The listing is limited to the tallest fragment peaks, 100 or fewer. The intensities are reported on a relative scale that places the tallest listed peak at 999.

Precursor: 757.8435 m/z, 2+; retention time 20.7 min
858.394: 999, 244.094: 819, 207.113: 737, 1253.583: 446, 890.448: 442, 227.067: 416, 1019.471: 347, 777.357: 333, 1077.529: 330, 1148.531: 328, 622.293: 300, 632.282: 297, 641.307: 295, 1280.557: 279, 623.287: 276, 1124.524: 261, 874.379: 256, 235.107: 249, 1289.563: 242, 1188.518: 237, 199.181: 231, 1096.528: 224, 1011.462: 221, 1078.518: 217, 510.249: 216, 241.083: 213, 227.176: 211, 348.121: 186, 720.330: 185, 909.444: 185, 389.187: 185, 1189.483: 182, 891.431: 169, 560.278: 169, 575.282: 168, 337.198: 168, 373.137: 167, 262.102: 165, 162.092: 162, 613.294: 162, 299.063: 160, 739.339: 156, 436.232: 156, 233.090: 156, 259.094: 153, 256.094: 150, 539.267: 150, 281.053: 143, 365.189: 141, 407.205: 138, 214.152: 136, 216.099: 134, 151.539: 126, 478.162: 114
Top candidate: FSPATHPSEGLEEN
Chance of being right: 0.65
What each peak is: 262.102 y2, 874.379 y8, 1280.557 y12, 235.107 b2, 641.307 b6, 1011.462 b10, 1124.524 b11, 1253.583 b12, 244.094 y2-H2O, 373.137 y3-H2O, 632.282 y12-NH3²⁺, 623.287 b6-H2O, 207.113 a2, 407.205 int(PATH)

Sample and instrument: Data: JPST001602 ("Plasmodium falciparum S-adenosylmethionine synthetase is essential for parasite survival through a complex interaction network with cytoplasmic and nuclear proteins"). Recorded for this sample: organism: Plasmodium falciparum; strain: NF54; extract: streptavidin pull-down of biotinylated proteins; method: nanoLC-MS/MS Orbitrap Exploris 480 DDA positive mode. The enzyme used for digestion was trypsin. Fragmented by HCD.